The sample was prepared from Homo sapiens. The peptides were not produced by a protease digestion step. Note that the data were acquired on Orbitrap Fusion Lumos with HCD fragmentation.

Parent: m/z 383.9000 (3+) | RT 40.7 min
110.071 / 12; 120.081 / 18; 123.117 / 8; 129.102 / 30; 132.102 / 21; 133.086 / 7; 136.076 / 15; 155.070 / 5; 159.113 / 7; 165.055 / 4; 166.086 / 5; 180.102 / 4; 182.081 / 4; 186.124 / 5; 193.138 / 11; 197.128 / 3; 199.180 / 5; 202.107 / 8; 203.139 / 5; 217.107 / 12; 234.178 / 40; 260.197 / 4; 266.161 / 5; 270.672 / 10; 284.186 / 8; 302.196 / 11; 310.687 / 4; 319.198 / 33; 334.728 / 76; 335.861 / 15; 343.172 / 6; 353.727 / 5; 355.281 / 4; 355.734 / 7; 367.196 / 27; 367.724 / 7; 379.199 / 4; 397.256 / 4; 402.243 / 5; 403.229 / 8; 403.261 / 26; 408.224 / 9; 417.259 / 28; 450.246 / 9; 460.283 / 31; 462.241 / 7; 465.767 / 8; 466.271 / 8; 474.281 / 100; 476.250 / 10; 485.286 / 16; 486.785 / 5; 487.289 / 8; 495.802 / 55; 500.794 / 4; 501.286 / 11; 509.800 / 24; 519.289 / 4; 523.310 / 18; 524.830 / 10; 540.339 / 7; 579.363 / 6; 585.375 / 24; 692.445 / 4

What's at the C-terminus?
Leucine or isoleucine, symbol L/I.

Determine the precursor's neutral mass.
That works out to 1148.678 Da: (m/z − 1.00728) × 3.

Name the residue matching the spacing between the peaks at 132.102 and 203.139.
Gap 71.037: alanine (A), residue mass 71.037.

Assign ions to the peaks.
y1 132.102, y2 203.139, b4^2 270.672, b5-NH3^2 310.687, b5^2 319.198, b6^2 367.724, internal-NPPV 408.224, b7^2 417.259, b8-NH3^2 465.767, b8-NH3^2+i 466.271, b8^2 474.281, b9-H2O^2 500.794, b9-NH3^2 501.286, b9^2 509.800, b4-NH3 523.310, b4 540.339

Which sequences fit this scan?
RLRNPPVNAI
Match confidence: almost certain, 99%

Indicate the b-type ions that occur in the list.
b4, b5, b6, b7, b8 and b9.